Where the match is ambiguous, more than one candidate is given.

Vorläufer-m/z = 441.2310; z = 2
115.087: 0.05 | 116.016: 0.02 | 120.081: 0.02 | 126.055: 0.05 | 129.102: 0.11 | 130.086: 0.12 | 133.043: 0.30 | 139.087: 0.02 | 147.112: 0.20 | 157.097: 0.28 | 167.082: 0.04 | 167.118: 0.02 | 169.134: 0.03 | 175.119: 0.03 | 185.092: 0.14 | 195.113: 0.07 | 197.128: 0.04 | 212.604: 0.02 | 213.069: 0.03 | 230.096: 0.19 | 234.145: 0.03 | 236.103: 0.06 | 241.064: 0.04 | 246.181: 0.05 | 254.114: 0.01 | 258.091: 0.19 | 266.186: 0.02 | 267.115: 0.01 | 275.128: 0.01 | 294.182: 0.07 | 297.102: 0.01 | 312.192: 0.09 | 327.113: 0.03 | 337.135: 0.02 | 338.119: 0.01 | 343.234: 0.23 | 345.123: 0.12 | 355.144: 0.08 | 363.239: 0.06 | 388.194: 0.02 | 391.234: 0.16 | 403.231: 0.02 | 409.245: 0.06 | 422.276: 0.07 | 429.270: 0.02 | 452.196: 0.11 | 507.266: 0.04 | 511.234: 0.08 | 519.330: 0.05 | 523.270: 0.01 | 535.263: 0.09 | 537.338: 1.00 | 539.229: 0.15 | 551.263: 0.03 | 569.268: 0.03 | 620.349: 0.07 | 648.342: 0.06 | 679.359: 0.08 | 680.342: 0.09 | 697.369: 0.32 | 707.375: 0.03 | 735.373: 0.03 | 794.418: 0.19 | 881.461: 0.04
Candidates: {"SPC[Carbamidomethyl]PPPVK": "near certain"}
PTMs: carbamidomethylation on C3 | Error: -0.3 ppm | Share of listed intensity explained: 77% | Cleavages seen: 6 of 7 | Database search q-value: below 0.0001
Peak assignments: 129.10 is y1-H2O | 130.09 is y1-NH3 | 133.04 is imm C(cam) | 147.11 is y1 | 157.10 is a2 | 167.08 is b2-H2O | 167.12 is PP-CO internal | 169.13 is PV-CO internal | 185.09 is b2 | 195.11 is PP internal | 197.13 is PV internal | 230.10 is PC[Carbamidomethyl]-CO internal | 246.18 is y2 | 258.09 is PC[Carbamidomethyl] internal | 294.18 is PPV internal | 327.11 is b3-H2O | 343.23 is y3 | 345.12 is b3 | 355.14 is PC[Carbamidomethyl]P internal | 391.23 is PPPV internal | 422.28 is y4-H2O | 452.20 is PC[Carbamidomethyl]PP internal | 511.23 is a5 | 537.34 is y5 | 539.23 is b5 | 680.34 is y6-NH3 | 697.37 is y6 | 794.42 is y7

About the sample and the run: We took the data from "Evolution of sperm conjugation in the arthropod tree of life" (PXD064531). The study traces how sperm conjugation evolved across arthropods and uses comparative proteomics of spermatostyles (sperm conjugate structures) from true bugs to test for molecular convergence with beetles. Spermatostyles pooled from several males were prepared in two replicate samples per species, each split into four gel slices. Recorded for this sample: organism: Cuerna striata; material: spermatostyles (pooled from several males); extract: SDS-PAGE gel slice, in-gel tryptic digest; fraction: gel slice 2. Proteolysis was carried out with trypsin. Data were collected on Orbitrap Fusion Lumos.